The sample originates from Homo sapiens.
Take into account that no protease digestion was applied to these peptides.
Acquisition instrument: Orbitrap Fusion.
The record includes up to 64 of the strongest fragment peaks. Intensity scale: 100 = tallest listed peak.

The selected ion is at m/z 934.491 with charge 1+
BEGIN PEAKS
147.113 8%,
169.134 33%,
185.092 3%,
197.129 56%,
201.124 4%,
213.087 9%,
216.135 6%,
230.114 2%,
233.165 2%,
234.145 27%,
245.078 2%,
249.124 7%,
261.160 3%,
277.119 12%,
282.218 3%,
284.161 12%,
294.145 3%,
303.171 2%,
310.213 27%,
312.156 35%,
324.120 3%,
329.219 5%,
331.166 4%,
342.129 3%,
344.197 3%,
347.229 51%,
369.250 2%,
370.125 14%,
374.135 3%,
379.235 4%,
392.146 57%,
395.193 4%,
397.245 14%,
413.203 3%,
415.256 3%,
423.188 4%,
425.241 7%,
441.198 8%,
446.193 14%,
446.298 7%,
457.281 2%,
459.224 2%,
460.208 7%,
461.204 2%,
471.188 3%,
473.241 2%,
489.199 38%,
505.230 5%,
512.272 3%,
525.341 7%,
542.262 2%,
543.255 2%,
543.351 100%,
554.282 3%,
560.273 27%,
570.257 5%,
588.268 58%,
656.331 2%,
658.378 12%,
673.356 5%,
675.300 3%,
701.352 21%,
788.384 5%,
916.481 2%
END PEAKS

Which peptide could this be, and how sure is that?
FEDPVISK (confident, 99%)

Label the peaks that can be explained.
147.113,y(1)
234.145,y(2)
347.229,y(3)
446.298,y(4)
543.351,y(5)
658.378,y(6)
277.119,b(2)
392.146,b(3)
489.199,b(4)
588.268,b(5)
701.352,b(6)
788.384,b(7)
216.135,y(2)-H2O
329.219,y(3)-H2O
525.341,y(5)-H2O
471.188,b(4)-H2O
570.257,b(5)-H2O
249.124,a(2)
461.204,a(4)
560.273,a(5)
673.356,a(6)
916.481,prec-H2O
169.134,internal-PV-CO
185.092,internal-DP-CO
197.129,internal-PV
201.124,internal-IS
213.087,internal-DP
245.078,internal-ED
310.213,internal-PVI
312.156,internal-DPV
324.120,internal-EDP-H2O
342.129,internal-EDP
397.245,internal-PVIS
425.241,internal-DPVI
441.198,internal-EDPV

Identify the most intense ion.
m/z 543.351 represents y(5), namely the last 5 residues (PVISK), charge 1+.

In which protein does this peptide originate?
Small ribosomal subunit protein uS7m (MRPS7, Q9Y2R9), residues 86 to 93.

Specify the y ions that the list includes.
y1, y2, y3, y4, y5 and y6.

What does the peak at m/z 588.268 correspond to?
mz=588.268; ion=b(5); description=the first 5 residues (FEDPV), charge 1+